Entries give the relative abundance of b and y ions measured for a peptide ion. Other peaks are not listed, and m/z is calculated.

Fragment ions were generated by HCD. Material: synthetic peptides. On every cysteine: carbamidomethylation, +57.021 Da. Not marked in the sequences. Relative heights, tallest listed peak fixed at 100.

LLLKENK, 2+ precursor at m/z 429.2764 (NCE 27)
[147.113,6] y1
[227.175,37] b2
[261.156,17] y2
[316.192,13] y5^2
[340.259,1] b3
[372.734,26] y6^2
[390.198,12] y3
[468.354,2] b4
[518.293,24] y4
[597.397,6] b5
[631.377,100] y5
[711.440,4] b6
[744.461,26] y6

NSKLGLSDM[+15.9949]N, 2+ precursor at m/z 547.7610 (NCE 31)
[133.061,100] y1
[202.082,24] b2
[280.096,76] y2
[330.177,22] b3
[395.123,25] y3
[408.217,16] b8^2
[443.261,43] b4
[481.734,5] b9^2
[482.155,32] y4
[500.283,22] b5
[595.239,9] y5
[613.367,29] b6
[652.261,15] y6
[700.399,15] b7
[765.345,18] y7
[815.426,68] b8
[893.440,31] y8
[962.461,21] b9
[980.472,17] y9

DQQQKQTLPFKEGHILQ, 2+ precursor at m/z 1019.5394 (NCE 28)
[147.076,9] y1
[244.093,18] b2
[260.160,4] y2
[372.151,21] b3
[500.210,21] b4
[510.303,11] y4
[567.325,16] y5
[628.305,6] b5
[696.367,19] y6
[756.363,20] b6
[769.938,7] y13^2
[824.462,18] y7
[833.421,37] b14^2
[857.411,15] b7
[889.963,87] b15^2
[897.997,9] y15^2
[946.505,92] b16^2
[962.026,24] y16^2
[970.495,39] b8
[1068.584,100] y9
[1181.668,16] y10
[1214.616,3] b10
[1282.715,18] y11
[1410.774,8] y12
[1538.869,7] y13

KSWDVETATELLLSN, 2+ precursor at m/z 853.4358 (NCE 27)
[133.061,31] y1
[220.093,87] y2
[333.177,45] y3
[446.261,17] y4
[517.241,8] b4
[574.267,52] b10^2
[616.309,21] b5
[630.809,100] b11^2
[687.351,56] b12^2
[743.893,15] b13^2
[745.352,16] b6
[787.409,24] b14^2
[846.399,8] b7
[917.436,18] b8
[1018.484,9] b9
[1147.527,57] b10
[1260.611,70] b11
[1373.695,52] b12
[1486.779,11] b13

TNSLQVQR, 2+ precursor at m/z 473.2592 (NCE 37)
[175.119,73] y1
[216.098,44] b2
[303.130,14] b3
[303.178,24] y2
[402.246,47] y3
[530.305,99] y4
[643.389,53] y5
[730.421,100] y6

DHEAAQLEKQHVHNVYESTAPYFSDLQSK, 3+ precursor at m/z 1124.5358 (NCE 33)
[147.113,5] y1
[234.145,24] y2
[253.093,100] b2
[362.203,19] y3
[382.136,68] b3
[453.173,45] b4
[475.287,24] y4
[524.210,34] b5
[590.314,13] y5
[644.307,3] b11^2
[652.269,26] b6
[677.346,22] y6
[693.842,6] b12^2
[762.371,11] b13^2
[765.353,16] b7
[819.393,14] b14^2
[824.415,14] y7
[868.927,11] b15^2
[894.395,15] b8
[950.458,4] b16^2
[987.478,6] y8
[993.466,7] y17^2
[1022.490,5] b9
[1084.531,55] y9
[1144.538,6] b20^2
[1150.549,4] b10
[1155.568,14] y10
[1256.616,7] y11
[1287.608,8] b11
[1343.648,14] y12
[1360.669,4] y23^2
[1386.676,12] b12
[1472.690,6] y13
[1635.754,5] y14
[1637.778,8] b14

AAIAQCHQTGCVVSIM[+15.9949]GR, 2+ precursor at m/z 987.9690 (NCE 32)
[232.140,38] y2
[256.166,82] b3
[327.203,52] b4
[379.176,39] y3
[455.261,29] b5
[492.260,15] y4
[579.292,100] y5
[678.360,34] y6
[680.827,34] y12^2
[752.351,53] b7
[760.842,15] y13^2
[777.429,10] y7
[824.871,10] y14^2
[860.390,48] y15^2
[880.409,86] b8
[916.932,27] y16^2
[937.459,17] y8
[952.450,10] y17^2
[981.457,66] b9
[994.481,58] y9
[1095.529,65] y10
[1223.587,49] y11
[1360.646,18] y12
[1396.646,37] b13

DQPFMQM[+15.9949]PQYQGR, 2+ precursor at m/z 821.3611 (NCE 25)
[175.119,1] y1
[232.140,5] y2
[244.093,10] b2
[341.146,1] b3
[360.199,4] y3
[488.214,4] b4
[512.237,1] y8^2
[523.262,2] y4
[577.758,2] y9^2
[619.254,2] b5
[699.818,100] y11^2
[747.313,2] b6
[748.374,23] y6
[763.848,1] y12^2
[894.348,4] b7
[895.409,9] y7
[1023.468,11] y8
[1119.460,1] b9
[1154.508,9] y9
[1282.523,1] b10
[1301.577,3] y10
[1398.629,11] y11
[1410.582,1] b11

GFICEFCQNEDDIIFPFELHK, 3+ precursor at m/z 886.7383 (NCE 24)
[147.113,3] y1
[205.097,23] b2
[284.172,8] y2
[318.181,25] b3
[385.713,30] y6^2
[397.256,5] y3
[459.248,37] y7^2
[478.212,9] b4
[515.790,8] y8^2
[526.298,4] y4
[572.332,2] y9^2
[607.254,11] b5
[629.845,1] y10^2
[673.367,6] y5
[687.359,1] y11^2
[751.880,2] y12^2
[754.323,14] b6
[770.420,100] y6
[808.901,5] y13^2
[872.931,6] y14^2
[914.354,5] b7
[917.488,74] y7
[952.946,18] y15^2
[1026.480,24] y16^2
[1030.572,34] y8
[1042.412,4] b8
[1091.001,16] y17^2
[1143.656,4] y9
[1156.455,2] b9
[1171.017,35] y18^2
[1227.559,8] y19^2
[1258.683,3] y10
[1285.498,2] b10
[1373.710,5] y11
[1400.525,1] b11
[1502.753,1] y12
[1515.552,15] b12
[1616.796,1] y13
[1628.636,7] b13
[1741.720,2] b14
[1744.854,1] y14
[1888.788,1] b15

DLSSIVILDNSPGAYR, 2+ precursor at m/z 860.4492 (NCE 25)
[175.119,15] y1
[229.118,21] b2
[316.150,11] b3
[338.182,14] y2
[403.182,16] b4
[409.219,3] y3
[466.241,6] y4
[516.266,36] b5
[563.294,49] y5
[602.820,4] y11^2
[615.335,63] b6
[650.326,26] y6
[728.419,34] b7
[746.394,4] y14^2
[764.369,32] y7
[841.503,9] b8
[879.396,91] y8
[956.530,5] b9
[992.480,100] y9
[1105.564,90] y10
[1157.605,15] b11
[1204.632,80] y11
[1317.716,11] y12
[1404.748,6] y13

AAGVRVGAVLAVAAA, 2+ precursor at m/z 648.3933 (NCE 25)
[143.081,11] b2
[161.092,19] y2
[232.129,12] y3
[447.780,23] b10^2
[483.298,100] b11^2
[532.832,88] b12^2
[554.341,7] b6
[568.351,57] b13^2
[603.870,8] b14^2
[781.468,8] b9
[894.552,10] b10
[965.589,41] b11
[1064.657,16] b12
[1135.695,5] b13

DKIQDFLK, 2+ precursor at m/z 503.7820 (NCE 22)
[147.113,27] y1
[244.129,46] b2
[260.197,7] y2
[357.213,26] b3
[374.187,1] b6^2
[382.221,1] y6^2
[407.265,39] y3
[446.269,80] y7^2
[485.272,7] b4
[522.292,16] y4
[600.299,35] b5
[650.351,54] y5
[747.367,7] b6
[763.435,100] y6
[860.451,18] b7

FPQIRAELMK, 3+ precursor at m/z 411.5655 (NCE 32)
[147.113,100] y1
[245.128,11] b2
[278.153,18] y2
[357.208,11] b6^2
[391.237,13] y3
[430.755,15] y7^2
[478.272,8] b8^2
[486.271,18] b4
[494.784,35] y8^2
[543.310,76] y9^2
[842.452,19] b7
[860.502,16] y7
[988.561,9] y8